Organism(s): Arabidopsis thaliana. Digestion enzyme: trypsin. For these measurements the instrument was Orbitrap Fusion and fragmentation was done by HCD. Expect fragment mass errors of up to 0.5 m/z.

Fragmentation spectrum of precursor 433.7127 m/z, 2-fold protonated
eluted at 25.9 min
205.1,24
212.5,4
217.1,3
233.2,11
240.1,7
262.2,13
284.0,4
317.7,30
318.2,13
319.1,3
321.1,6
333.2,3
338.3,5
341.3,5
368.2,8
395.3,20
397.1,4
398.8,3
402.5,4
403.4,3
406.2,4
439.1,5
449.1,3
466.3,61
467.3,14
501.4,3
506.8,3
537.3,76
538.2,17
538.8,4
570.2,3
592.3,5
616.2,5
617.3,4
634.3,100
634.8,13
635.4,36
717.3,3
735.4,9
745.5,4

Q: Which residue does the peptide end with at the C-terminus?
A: R, that is, arginine.

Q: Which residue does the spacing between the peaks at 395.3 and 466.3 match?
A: The distance between the peaks is 71.0, which fits the residue mass of alanine (A), 71.0.

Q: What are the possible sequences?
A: MTPAAGYR
Confidence in the match: 0.99

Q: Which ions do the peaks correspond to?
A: 205.1 [a2]; 233.2 [b2]; 317.7 [y6++]; 321.1 [y2-NH3]; 338.3 [y2]; 395.3 [y3]; 466.3 [y4]; 467.3 [y4 M+1]; 537.3 [y5]; 538.2 [y5 M+1]; 634.3 [y6]; 735.4 [y7]

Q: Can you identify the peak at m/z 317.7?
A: m/z 317.7 represents y6++, namely the last 6 residues (PAAGYR), charge 2+.

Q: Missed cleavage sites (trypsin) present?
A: Count: 0.

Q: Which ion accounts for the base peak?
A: The ion at m/z 634.3 is y6, corresponding to the last 6 residues (PAAGYR), charge 1+.

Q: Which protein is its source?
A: Homoarginine-6-hydroxylase 2-ODD-C23.1 (2ODDC23.1, Q84MB6), residues 83 to 90; it is shared, with other genes numbering 3.